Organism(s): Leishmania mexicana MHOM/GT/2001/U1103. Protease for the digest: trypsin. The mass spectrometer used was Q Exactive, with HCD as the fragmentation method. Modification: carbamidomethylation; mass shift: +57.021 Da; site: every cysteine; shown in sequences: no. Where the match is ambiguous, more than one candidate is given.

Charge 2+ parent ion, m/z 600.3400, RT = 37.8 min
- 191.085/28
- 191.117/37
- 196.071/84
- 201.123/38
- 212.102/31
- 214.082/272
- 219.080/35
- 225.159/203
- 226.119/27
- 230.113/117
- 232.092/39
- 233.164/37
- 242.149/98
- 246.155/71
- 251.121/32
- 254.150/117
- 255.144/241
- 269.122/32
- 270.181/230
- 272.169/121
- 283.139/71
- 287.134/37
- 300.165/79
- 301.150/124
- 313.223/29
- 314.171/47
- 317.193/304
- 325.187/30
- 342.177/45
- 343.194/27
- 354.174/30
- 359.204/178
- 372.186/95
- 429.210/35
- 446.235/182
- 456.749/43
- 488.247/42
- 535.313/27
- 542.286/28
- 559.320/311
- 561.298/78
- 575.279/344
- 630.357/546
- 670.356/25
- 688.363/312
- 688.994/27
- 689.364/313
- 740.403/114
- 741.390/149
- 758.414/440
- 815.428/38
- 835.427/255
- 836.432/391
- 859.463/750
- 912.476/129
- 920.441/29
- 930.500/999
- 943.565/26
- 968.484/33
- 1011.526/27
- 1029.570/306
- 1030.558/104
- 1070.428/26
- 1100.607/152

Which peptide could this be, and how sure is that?
VAVATQALEAAR
Match confidence: 0.99
Other contenders: none

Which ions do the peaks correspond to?
246.155 y2; 317.193 y3; 446.235 y4; 559.320 y5; 630.357 y6; 758.414 y7; 859.463 y8; 930.500 y9; 1029.570 y10; 1100.607 y11; 270.181 b3; 300.165 y3-NH3; 429.210 y4-NH3; 740.403 y7-H2O; 741.390 y7-NH3; 456.749 y9-H2O(2+); 212.102 internal TQ-H2O; 230.113 internal TQ; 242.149 internal AVA; 283.139 internal ATQ-H2O; 301.150 internal ATQ; 314.171 internal ALE; 372.186 internal ATQA

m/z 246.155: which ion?
Ion: y2. m/z: 246.155. Corresponds to the last 2 residues (AR), charge 1+.

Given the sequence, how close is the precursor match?
That is an error of -1.3 ppm, since the calculated m/z is 600.3408.